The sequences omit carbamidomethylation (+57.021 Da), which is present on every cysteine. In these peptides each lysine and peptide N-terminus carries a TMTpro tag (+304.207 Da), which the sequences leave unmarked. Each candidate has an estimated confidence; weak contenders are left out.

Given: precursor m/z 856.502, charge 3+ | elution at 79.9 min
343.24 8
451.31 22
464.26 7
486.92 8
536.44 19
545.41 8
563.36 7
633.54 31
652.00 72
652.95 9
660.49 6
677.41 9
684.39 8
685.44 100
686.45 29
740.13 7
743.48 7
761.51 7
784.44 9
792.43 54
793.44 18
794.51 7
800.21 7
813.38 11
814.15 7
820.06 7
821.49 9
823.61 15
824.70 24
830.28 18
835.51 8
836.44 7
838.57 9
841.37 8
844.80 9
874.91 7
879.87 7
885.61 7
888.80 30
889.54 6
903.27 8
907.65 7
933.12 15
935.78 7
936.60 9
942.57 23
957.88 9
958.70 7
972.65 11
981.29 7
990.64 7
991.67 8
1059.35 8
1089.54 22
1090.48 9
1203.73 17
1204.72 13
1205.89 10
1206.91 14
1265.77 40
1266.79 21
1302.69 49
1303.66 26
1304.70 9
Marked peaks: 343.24 is y3++ | 451.31 is y1+ | 633.54 is y9++ | 652.00 is b10++ | 677.41 is b4+ | 685.44 is y3+ | 686.45 is y3+ isotope | 740.13 is y11++ | 784.44 is y4+ | 792.43 is b5+ | 793.44 is b5+ isotope | 813.38 is b13++ | 885.61 is y5+ | 888.80 is y14++ | 889.54 is b6+ | 933.12 is b16-H2O++ | 942.57 is y6+ | 972.65 is y16-H2O++ or b7-H2O+ | 1059.35 is b18++ | 1089.54 is b8+ | 1090.48 is b8+ isotope | 1203.73 is b9+ | 1204.72 is b9+ isotope | 1265.77 is y9+ | 1266.79 is y9+ isotope | 1302.69 is b10+ | 1303.66 is b10+ isotope
Peptide: GIMADPTVNVPLLGTVPHK (confident, 99%)
Mods: only the fixed ones
Calculated monoisotopic mass: 2566.4802 Da
Intensity explained: 66%
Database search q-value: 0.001
Protein's organism: Homo sapiens
Measured neutral mass: 2566.484 Da
Order not shown by the fragments: G1-A4, T7-V8, P11-L13, P17-H18

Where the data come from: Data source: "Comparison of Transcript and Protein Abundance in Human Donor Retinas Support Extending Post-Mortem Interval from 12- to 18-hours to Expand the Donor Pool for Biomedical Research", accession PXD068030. The sample was obtained from Homo sapiens. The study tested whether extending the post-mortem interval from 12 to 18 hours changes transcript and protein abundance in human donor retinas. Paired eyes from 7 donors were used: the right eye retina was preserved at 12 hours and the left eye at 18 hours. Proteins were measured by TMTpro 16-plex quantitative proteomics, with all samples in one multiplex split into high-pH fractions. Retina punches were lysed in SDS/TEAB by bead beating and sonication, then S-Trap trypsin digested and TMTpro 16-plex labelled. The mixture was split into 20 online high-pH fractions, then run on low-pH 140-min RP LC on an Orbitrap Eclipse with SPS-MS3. Sample details: material: retina (macular punch inferior to fovea); mixed in multiplex: post-mortem interval 12 h and 18 h, 7 donors; fraction: high pH fraction 33% acetonitrile. Digested with trypsin. MS instrument: Orbitrap Eclipse | fragmentation: CID. Fragment tolerance: 0.5 m/z.